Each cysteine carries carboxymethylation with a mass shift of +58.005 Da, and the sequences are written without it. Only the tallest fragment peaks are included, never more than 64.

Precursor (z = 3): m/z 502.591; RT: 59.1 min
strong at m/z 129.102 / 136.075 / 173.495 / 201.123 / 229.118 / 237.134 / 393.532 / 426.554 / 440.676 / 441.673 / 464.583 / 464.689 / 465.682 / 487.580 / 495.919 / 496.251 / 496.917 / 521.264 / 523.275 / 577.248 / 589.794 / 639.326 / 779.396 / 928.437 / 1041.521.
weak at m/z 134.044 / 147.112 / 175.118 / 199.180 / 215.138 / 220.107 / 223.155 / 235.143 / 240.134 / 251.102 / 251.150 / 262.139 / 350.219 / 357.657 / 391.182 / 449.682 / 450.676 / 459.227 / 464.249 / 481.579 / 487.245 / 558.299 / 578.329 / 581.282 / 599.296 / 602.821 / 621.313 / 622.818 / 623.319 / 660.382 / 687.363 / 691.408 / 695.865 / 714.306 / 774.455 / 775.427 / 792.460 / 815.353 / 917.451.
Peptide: N(+0.98)LVHIITHGEEKD
Confidence: high, 99%
Close rivals: nothing close
Formula: C65H104N18O23; Monoisotopic mass: 1504.7522 Da; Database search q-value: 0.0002; Measured neutral mass: 1504.751 Da; Residues whose order the peaks leave open: G9-E10
Ions assigned:
134.044,y1
262.139,y2
391.182,y3
577.248,y5
714.306,y6
357.657,y6²⁺
815.353,y7
928.437,y8
1041.521,y9
521.264,y9²⁺
589.794,y10²⁺
393.532,y10³⁺
639.326,y11²⁺
426.554,y11³⁺
695.865,y12²⁺
464.249,y12³⁺
229.118,b2
578.329,b5
691.408,b6
792.460,b7
558.299,b10²⁺
622.818,b11²⁺
581.282,y10-NH3²⁺
687.363,y12-NH3²⁺
774.455,b7-H2O
775.427,b7-NH3
201.123,a2
496.917,precursor-NH3³⁺
215.138,int. IT
223.155,int. HI-CO
237.134,int. VH
251.150,int. HI
350.219,int. LVH
464.583,y12³⁺ iso1
623.319,b11²⁺ iso1

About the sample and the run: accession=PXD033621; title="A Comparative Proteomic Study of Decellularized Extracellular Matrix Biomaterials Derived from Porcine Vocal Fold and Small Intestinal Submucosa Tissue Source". The sample comes from Sus scrofa. Sample details: material: vocal fold; treatment: native (not decellularized). Protein cleavage by trypsin. Measurements were performed with Orbitrap Fusion as the instrument.